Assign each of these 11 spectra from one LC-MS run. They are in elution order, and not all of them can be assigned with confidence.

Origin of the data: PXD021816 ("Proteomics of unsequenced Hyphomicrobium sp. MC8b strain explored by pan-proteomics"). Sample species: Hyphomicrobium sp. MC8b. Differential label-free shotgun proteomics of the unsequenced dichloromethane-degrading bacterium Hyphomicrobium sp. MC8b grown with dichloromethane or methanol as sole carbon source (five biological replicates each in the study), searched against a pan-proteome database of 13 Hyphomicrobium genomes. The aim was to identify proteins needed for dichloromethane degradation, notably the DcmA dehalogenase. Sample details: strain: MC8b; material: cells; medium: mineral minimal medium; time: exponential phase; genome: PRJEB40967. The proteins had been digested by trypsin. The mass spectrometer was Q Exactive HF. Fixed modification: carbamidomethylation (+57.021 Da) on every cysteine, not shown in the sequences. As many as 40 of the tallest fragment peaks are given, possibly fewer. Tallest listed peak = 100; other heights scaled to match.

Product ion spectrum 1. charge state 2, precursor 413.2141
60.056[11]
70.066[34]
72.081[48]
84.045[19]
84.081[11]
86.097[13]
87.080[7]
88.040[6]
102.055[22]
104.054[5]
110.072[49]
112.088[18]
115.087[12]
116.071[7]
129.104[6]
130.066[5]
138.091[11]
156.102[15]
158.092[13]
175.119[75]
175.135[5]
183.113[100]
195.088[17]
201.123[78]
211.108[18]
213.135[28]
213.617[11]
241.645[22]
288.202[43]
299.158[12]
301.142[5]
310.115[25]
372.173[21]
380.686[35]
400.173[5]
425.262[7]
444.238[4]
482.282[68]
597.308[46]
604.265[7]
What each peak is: a2 201.123, y1 175.119, y4 482.282, H immonium 110.072, V immonium 72.081, y5 597.308, y2 288.202, internal-DGH 310.115, a1 102.055, y4 2+ 241.645, E-H2O immonium 84.045, R-NH3 immonium 112.088, b2-H2O 211.108, internal-GH 195.088, y1-NH3 158.092, L/I immonium 86.097, y5 2+ 299.158, y3 425.262, D immonium 88.040
Possible identities:
#1 EVDGHIR [90%]
Modified residues: none
Chemical formula: C34H56N12O12
Share of listed intensity explained: 64%
Source protein: Ribosome hibernation promoting factor (hpf, A0A1I7MU95)

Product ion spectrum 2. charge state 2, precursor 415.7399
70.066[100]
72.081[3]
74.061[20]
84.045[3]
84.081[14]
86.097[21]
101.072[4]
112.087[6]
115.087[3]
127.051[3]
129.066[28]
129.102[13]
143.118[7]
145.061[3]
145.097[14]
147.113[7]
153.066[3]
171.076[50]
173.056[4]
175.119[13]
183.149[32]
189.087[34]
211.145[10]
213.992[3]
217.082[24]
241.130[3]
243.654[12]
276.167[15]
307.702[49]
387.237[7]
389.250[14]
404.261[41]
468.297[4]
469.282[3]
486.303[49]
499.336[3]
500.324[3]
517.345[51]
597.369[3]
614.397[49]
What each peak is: P immonium 70.066, y4 517.345, y5 2+ 307.702, y5 614.397, y3 404.261, a2 189.087, internal-PL-CO 183.149, b2 217.082, L/I immonium 86.097, a1 74.061, K-NH3 immonium 84.081, y1-H2O 129.102, internal-PL 211.145, y3-NH3 387.237, y1 147.113, R-NH3 immonium 112.087, y5-NH3 597.369, y4-H2O 499.336
Possible identities:
#1 TDPLTRK [75%]

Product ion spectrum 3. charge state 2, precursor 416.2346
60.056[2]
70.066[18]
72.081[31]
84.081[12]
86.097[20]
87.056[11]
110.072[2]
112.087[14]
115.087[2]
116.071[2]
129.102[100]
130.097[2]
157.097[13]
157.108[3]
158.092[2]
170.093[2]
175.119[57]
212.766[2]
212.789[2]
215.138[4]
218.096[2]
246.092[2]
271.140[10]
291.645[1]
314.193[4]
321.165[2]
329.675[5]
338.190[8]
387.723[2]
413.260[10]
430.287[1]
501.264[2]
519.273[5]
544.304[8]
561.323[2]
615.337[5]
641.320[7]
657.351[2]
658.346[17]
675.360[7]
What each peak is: a2 129.102, y1 175.119, V immonium 72.081, y5-NH3 658.346, R-NH3 immonium 112.087, b2 157.097, N immonium 87.056, b3 271.140, y3-NH3 413.260, y5 2+ 338.190, y4-NH3 544.304, y5-NH3 2+ 329.675, y2-NH3 314.193, y1-H2O 157.108, internal-NM 246.092, y1-NH3 158.092, y4 561.323, b6 657.351, internal-NM-CO 218.096, y6 2+ 387.723, y3 430.287
Possible identities:
#1 GVNMVRR [85%]
Modified residues: none
Chemical formula: C33H62N14O9S
Share of listed intensity explained: 75%

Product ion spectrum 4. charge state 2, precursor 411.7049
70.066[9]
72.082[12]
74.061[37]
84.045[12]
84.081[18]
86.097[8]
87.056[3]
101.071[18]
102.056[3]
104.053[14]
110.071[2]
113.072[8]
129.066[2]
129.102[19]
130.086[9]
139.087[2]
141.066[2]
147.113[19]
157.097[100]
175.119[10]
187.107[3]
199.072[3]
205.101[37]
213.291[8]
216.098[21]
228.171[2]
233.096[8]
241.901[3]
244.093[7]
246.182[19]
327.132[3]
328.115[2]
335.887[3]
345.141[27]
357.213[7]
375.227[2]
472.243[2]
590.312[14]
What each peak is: a1 74.061, a2 205.101, internal-TNE 345.141, y1 147.113, y1-H2O 129.102, y2 246.182, K-NH3 immonium 84.081, y5 590.312, M immonium 104.053, V immonium 72.082, E-H2O immonium 84.045, y1-NH3 130.086, b2 233.096, y3-H2O 357.213, N immonium 87.056, E immonium 102.056, internal-TNE-H2O 327.132, y4-NH3 472.243, y3 375.227, y2-H2O 228.171
Possible identities:
#1 TMTNEVK [70%]

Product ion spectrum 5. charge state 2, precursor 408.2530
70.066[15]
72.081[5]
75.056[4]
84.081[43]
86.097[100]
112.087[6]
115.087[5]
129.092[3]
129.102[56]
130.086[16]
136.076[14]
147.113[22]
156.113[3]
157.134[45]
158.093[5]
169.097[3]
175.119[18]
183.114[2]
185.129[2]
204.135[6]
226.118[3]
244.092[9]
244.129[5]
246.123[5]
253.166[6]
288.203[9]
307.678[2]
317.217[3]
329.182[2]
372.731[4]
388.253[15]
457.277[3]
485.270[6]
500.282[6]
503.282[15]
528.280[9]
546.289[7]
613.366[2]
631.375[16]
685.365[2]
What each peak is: L/I immonium 86.097, y1-H2O 129.102, a2 157.134, K-NH3 immonium 84.081, y1 147.113, y1-NH3 130.086, y6 631.375, y5 503.282, y4 388.253, internal-DAG 244.092, y5-H2O 485.270, internal-KD 244.129, y7 2+ 372.731, y3 317.217, y6-NH3 2+ 307.678, b2 185.129, y6-H2O 613.366
Possible identities:
#1 ALKDAGLK [95%]
Modified residues: none
Chemical formula: C36H66N10O11
Share of listed intensity explained: 72%

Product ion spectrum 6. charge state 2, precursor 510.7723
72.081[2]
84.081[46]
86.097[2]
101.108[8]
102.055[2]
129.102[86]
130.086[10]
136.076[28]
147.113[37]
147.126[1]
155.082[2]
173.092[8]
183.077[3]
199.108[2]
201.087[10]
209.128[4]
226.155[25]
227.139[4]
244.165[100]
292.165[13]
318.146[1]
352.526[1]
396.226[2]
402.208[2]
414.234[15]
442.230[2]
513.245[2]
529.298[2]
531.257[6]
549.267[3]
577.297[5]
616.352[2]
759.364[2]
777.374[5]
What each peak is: y2 244.165, y1-H2O 129.102, K-NH3 immonium 84.081, y1 147.113, Y immonium 136.076, y2-H2O 226.155, internal-KGID 414.234, internal-YK 292.165, y1-NH3 130.086, b2 201.087, K immonium 101.108, a2 173.092, b5-H2O 531.257, b7 777.374, y2-NH3 227.139, b2-H2O 183.077, b5 549.267, L/I immonium 86.097, a1 102.055, b7-H2O 759.364, y5 529.298
Possible identities:
#1 EAYKGIDPK [90%]
Modified residues: none
Chemical formula: C46H73N11O15
Share of listed intensity explained: 94%
Source protein: Elongation factor G (fusA, N0B7G1)

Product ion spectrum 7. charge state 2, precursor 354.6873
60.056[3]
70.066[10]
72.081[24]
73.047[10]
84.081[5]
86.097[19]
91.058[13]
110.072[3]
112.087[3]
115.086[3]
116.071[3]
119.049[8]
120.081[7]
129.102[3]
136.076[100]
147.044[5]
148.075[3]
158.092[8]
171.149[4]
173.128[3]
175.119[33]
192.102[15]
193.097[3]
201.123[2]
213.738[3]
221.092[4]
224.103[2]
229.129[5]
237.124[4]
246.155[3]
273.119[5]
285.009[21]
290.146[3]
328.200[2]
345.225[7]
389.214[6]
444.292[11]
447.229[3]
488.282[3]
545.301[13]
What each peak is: -
Possible identities: none found

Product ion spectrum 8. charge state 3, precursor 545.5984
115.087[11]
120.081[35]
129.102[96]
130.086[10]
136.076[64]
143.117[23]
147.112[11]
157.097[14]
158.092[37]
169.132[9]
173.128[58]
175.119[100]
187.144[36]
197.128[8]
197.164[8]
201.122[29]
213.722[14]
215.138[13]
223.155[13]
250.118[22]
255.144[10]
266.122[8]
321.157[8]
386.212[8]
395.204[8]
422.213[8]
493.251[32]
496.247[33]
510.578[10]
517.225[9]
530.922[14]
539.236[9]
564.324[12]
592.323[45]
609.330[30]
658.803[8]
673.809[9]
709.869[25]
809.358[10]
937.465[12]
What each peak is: -
Possible identities: unidentified

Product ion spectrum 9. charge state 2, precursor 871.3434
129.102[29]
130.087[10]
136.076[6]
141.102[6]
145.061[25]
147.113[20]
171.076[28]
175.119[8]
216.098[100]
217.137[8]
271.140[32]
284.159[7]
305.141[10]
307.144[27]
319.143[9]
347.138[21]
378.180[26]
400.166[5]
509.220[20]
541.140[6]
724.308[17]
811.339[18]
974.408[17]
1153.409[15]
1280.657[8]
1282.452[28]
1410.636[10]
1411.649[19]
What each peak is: -
Possible identities: no reliable match

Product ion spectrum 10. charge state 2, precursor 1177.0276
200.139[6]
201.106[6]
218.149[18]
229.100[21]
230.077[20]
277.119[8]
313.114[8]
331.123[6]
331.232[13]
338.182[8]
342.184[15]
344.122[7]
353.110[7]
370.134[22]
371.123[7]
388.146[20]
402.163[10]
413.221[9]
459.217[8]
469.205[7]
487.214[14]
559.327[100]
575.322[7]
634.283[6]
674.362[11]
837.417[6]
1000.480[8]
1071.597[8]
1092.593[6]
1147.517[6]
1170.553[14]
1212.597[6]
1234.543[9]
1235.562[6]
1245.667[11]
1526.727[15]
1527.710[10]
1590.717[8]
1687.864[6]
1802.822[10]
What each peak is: y5 559.327, b4-H2O 370.134, internal-PM 229.100, b4 388.146, b2 230.077, y2 218.149, y14-CH4SO 1526.727, internal-PMI 342.184, y10-CH4SO 1170.553, b5 487.214, y3 331.232, y16-CH4SO 1802.822, y10 1234.543, internal-PMIA 413.221, y14 1590.717, y8 1000.480, internal-FE 277.119, a5 459.217, b3-H2O 313.114, b5-H2O 469.205, b4-NH3 371.123, y7 837.417, b3 331.123, b6 634.283, y9 1147.517, internal-PM-CO 201.106, y2-H2O 200.139
Possible identities:
#1 NDTGVFEGGEISM(ox)YYDPMIAK [99%]
Modified residues: oxidation on M13
Chemical formula: C103H153N23O36S2
Share of listed intensity explained: 79%
Source protein: propionyl-CoA carboxylase (SAMN04488557_1054, A0A1I7N249)

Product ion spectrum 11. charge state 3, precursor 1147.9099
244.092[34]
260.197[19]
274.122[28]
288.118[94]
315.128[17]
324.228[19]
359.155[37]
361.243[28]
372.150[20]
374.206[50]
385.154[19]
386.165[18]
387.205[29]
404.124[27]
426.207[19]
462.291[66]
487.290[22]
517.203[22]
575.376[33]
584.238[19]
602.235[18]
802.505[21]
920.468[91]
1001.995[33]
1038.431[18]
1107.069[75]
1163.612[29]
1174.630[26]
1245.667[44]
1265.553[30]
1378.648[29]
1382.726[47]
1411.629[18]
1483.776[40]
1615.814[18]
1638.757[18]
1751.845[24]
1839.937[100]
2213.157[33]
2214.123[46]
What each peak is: -
Possible identities: none found